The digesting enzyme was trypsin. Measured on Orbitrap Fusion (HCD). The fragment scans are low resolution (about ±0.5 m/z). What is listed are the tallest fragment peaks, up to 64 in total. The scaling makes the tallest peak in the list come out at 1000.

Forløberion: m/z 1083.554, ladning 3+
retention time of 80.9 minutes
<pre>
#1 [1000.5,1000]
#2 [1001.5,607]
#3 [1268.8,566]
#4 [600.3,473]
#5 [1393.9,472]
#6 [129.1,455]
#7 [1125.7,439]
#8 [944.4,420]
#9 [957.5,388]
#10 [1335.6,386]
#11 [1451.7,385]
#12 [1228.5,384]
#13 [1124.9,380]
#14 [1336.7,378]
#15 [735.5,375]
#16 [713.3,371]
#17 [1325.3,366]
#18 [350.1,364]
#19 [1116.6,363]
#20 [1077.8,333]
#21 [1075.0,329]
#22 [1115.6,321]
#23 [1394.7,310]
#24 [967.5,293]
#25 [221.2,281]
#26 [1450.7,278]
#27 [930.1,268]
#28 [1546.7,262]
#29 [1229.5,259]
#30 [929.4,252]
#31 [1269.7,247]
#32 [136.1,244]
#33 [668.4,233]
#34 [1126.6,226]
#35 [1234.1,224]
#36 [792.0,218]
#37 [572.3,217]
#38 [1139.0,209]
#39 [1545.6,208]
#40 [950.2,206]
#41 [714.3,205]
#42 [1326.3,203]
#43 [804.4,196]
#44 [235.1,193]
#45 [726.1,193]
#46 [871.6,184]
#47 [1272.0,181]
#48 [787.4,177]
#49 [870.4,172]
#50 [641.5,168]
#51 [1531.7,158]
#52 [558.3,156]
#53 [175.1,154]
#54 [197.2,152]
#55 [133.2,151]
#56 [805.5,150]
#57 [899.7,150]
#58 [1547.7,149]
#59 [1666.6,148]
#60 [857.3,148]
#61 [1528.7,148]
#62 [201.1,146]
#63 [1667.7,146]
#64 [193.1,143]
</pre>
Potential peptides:
1. GYEIHISDEALKLLSEN[+0.9840]GYDPVYGARPLK (prob. 98%)
Molecular formula: C147H226N36O47; Share of listed intensity explained: 65%; Bonds covered: 14 of 28; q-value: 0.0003; Neutral mass: 3247.640 Da; Order taken from the database: G1-Y2, S7-L11, K12-L13, S15-E16, G18-Y19, P21-V22, G24-K29
Peak labels:
y6 641.5
y7 804.4
y9 1000.5
y10 1115.6
y12 1335.6
y13 1450.7
y13^2+ 726.1
y15 1666.6
y23^2+ 1268.8
y24^2+ 1325.3
y25^2+ 1393.9
y26^3+ 967.5
b2 221.2
b3 350.1
b5 600.3
b6 713.3
b11 1228.5
b13^2+ 735.5
b14^2+ 792.0
b17^2+ 957.5
b20^2+ 1124.9
b23^3+ 870.4
y1-18 129.1
y7-17 787.4
b13-18 1451.7
a2 193.1
a5 572.3
b10^2+ or y10^2+ 558.3
y12^2+ or y18-18^3+ 668.4
parent-18^3+ 1077.8
Imm-Y 136.1
b6 isotope 714.3
y9 isotope 1001.5
b11 isotope 1229.5
y12 isotope 1336.7
y15 isotope 1667.7